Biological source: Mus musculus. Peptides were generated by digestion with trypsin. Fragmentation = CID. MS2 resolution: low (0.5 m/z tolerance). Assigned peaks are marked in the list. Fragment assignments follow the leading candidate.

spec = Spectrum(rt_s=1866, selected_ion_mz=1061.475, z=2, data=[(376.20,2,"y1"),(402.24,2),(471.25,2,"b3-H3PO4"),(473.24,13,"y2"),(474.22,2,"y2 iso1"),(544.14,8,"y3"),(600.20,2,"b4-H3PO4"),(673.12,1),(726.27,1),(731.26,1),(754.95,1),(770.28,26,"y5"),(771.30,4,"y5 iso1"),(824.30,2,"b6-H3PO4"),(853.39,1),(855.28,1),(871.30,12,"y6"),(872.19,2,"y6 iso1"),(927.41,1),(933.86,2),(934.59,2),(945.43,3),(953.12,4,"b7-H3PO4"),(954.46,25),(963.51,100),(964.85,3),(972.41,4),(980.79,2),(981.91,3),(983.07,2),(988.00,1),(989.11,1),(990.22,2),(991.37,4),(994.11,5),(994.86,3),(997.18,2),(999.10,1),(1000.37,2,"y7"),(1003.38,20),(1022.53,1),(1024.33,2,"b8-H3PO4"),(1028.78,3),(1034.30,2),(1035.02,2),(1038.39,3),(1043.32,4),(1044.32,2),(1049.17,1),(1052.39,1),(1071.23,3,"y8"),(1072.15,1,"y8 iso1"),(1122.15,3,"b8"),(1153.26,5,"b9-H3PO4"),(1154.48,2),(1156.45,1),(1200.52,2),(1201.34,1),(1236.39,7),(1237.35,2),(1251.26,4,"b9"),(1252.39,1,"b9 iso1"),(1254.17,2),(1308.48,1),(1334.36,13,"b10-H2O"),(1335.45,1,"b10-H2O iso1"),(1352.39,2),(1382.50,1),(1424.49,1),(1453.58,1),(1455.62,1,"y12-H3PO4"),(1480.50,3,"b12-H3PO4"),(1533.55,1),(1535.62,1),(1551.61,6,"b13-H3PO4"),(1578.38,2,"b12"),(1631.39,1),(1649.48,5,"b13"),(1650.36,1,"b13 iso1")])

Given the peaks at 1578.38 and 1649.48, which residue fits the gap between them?
It works out to 71.10, which fits alanine (A) (residue mass 71.04).

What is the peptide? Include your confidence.
[TMT6plex]-TAS[Phospho]EGS[Phospho]EAETPEAPK[TMT6plex]
Estimated confidence: high
Alternative assignments: [TMT6plex]-T[Phospho]ASEGS[Phospho]EAETPEAPK[TMT6plex] (very low)
The doubt is over which residue is modified.

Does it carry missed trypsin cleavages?
Missed sites: 0.

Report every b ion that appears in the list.
b8, b9, b12 and b13.

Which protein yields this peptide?
La-related protein 7 (Larp7, Q05CL8), residues 251 to 265.